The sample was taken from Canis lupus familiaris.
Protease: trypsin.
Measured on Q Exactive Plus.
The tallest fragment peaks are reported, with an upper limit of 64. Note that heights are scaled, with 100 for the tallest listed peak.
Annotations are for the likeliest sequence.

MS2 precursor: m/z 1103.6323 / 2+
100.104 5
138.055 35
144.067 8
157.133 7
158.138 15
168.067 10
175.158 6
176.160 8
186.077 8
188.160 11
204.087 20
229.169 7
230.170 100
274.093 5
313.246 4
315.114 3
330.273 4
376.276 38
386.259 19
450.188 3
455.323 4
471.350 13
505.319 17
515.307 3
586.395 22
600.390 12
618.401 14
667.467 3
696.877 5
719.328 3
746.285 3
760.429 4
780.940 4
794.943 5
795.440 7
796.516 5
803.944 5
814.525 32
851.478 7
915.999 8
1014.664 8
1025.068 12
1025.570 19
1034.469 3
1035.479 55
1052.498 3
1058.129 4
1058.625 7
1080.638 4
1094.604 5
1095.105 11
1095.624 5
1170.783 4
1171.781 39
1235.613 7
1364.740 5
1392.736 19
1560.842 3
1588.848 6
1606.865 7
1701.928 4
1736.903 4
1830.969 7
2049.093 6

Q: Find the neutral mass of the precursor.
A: Evaluating 2 × (m/z − 1.00728) gives 2205.250 Da.

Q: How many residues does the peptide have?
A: 12 amino acid residues.

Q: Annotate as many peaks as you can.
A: 376.276 [y1], 505.319 [y2], 618.401 [y3], 814.525 [y5], 1171.781 [y6], 586.395 [y6++], 1606.865 [y9], 803.944 [y9++], 471.350 [b2], 600.390 [b3], 760.429 [b4], 1035.479 [b6], 1392.736 [b7], 696.877 [b7++], 1588.848 [b9], 794.943 [b9++], 1701.928 [b10], 851.478 [b10++], 1830.969 [b11], 915.999 [b11++], 796.516 [y5-H2O], 795.440 [y9-NH3++], 1364.740 [a7], 1095.105 [precursor-NH3++], 667.467 [internal K[TMT6plex]PVL], 230.170 [tag ion]

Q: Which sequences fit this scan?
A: LK[TMT6plex]EC[Carbamidomethyl]C[Carbamidomethyl]DK[TMT6plex]PVLEK[TMT6plex] [0.99]

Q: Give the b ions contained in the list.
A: b2, b3, b4, b6, b7, b9, b10 and b11.

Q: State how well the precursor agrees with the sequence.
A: Since the calculated m/z is 1103.6308, the error works out to +1.4 ppm.